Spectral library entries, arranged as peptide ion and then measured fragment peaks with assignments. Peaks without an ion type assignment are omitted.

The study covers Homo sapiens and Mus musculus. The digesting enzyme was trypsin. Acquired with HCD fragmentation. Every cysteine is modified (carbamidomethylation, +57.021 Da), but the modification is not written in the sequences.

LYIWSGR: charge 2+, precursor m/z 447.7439
136.0754|89 "Imm-Y";158.0918|10 "y1-NH3";159.0912|8 "Imm-W";175.1186|34 "y1";249.1593|72 "a2";277.1542|32 "b2"
319.1718|19 "y3";505.2510|70 "y4";618.3347|100 "y5";781.3986|34 "y6"
Posterior probability: 99%

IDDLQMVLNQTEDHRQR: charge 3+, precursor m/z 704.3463
110.0713|8 "Imm-H";175.1188|9 "y1";201.1232|25 "a2";229.1182|24 "b2";242.1510|6 "internal-LQ";298.6725|10 "y4^2"
344.1453|63 "b3";592.2817|11 "y9^2";596.3386|38 "y4";640.3145|6 "y10-NH3^2";648.8248|28 "y10^2";689.3489|6 "y11-H2O^2"
698.3577|43 "y11^2";754.8735|10 "y12-H2O^2";755.3683|15 "y12-NH3^2";763.8786|100 "y12^2";818.8976|16 "y13-H2O^2";819.3953|39 "y13-NH3^2"
827.9075|97 "y13^2";884.4509|33 "y14^2";932.9581|8 "y15-H2O^2";933.4538|17 "y15-NH3^2";941.9633|59 "y15^2";990.4675|14 "y16-H2O^2"
990.9653|20 "y16-NH3^2";999.4760|82 "y16^2"
Posterior probability: 99%

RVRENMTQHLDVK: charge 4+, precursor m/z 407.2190
110.0712|97 "Imm-H";129.1020|90 "y1-H2O";130.0862|41 "y1-NH3";147.1127|58 "y1";246.1811|48 "y2";328.1865|6 "b5^2"
361.2071|9 "y3";366.1774|7 "internal-HLD";384.8607|16 "b9^3";402.9614|6 "precursor-NH3^4";435.2262|6 "b7-H2O^2";460.8976|100 "b11^3"
474.2912|7 "y4";486.2464|15 "y8^2";508.2579|81 "b8^2";568.2784|8 "b9-NH3^2";576.7869|39 "b9^2";611.3471|6 "y5"
690.8434|7 "b11^2"
Posterior probability: 99%

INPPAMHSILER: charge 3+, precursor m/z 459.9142
110.0712|22 "Imm-H";141.1023|17 "internal-PA-CO";169.0969|18 "internal-PA";175.1187|34 "y1";183.1129|28 "internal-SI-H2O";200.1397|13 "a2"
201.1237|9 "internal-SI";211.1075|21 "b2-NH3";228.1339|27 "b2";377.7139|12 "y6^2";384.2070|22 "y10^3";417.2477|13 "y3"
443.2327|12 "y7^2";478.7514|9 "y8^2";518.2726|15 "y9-H2O^2";527.2787|100 "y9^2";530.3311|9 "y4";566.7961|8 "y10-H2O^2"
575.8047|98 "y10^2";617.3620|27 "y5";754.4214|30 "y6";885.4505|15 "y7";956.4944|24 "y8";1053.5490|40 "y9"
Posterior probability: 99%

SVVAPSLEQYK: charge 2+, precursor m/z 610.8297
129.1021|32 "y1-H2O";147.1124|16 "y1";159.1125|78 "a2";187.1076|75 "b2";286.1761|53 "b3";432.7269|49 "y7^2"
767.3951|15 "y6";864.4458|100 "y7";935.4839|44 "y8";1034.5496|31 "y9"
Posterior probability: 99%